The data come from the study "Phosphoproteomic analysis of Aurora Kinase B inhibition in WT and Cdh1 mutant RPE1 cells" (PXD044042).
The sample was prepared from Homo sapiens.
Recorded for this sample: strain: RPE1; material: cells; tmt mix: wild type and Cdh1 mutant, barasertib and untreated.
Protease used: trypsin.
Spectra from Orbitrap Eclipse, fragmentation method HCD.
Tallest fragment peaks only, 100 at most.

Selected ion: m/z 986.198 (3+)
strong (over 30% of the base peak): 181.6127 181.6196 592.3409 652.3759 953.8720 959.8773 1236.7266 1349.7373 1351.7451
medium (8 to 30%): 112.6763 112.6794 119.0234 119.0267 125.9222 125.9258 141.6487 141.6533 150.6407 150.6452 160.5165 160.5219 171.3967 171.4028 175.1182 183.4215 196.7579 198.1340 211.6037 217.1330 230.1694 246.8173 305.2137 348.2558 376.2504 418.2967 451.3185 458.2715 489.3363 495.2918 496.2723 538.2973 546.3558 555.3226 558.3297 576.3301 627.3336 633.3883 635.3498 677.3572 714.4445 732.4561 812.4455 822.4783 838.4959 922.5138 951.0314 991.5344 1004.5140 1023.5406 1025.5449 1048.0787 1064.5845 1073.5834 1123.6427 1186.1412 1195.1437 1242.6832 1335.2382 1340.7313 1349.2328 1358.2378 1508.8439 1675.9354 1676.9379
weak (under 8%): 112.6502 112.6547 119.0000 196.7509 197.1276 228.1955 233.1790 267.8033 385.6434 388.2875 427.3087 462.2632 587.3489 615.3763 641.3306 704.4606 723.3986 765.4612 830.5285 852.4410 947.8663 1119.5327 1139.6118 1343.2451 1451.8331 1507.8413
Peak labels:
y1 +R 175.1182
y4 +PVS 458.2715
y5 +P 555.3226
y6 +P 652.3759
y7 +L 765.4612
y8 +G 822.4783
y9^2+ +T 462.2632
y11 +SL 1123.6427
y12 +L 1236.7266
y13 +D 1351.7451
y15 +GV 1507.8413
y17 +PA 1675.9354
b1 +[+304.2071]-A 376.2504
b2 +I 489.3363
b3 +G 546.3558
b4 +S 633.3883
b5 +V 732.4561
b9^2+ 641.3306
y5-NH3 538.2973
y6-NH3 635.3498
y19-H3PO4^2+ 951.0314
b4-H2O 615.3763
b5-H2O 714.4445
b9-H3PO4^2+ 592.3409
a1 348.2558
a5 704.4606
cleaved tag 305.2137
y15 iso1 1508.8439
y17 iso1 1676.9379
Interpretation: [+304.2071]-AIGSVPERS[+79.9663]PAGVDLSLTGLPPPVSR, probability 0.99
Mods: a TMTpro tag on the N-terminus and phosphorylation on S9 | Elemental formula: C121[13C]7H216N33[15N]2O42P | Explained intensity: 37% | Neutral mass: 2955.572 Da | Order not fixed by the main ion series: P6-S9, P10-A11, G12-V13, S16-L17, P23-S25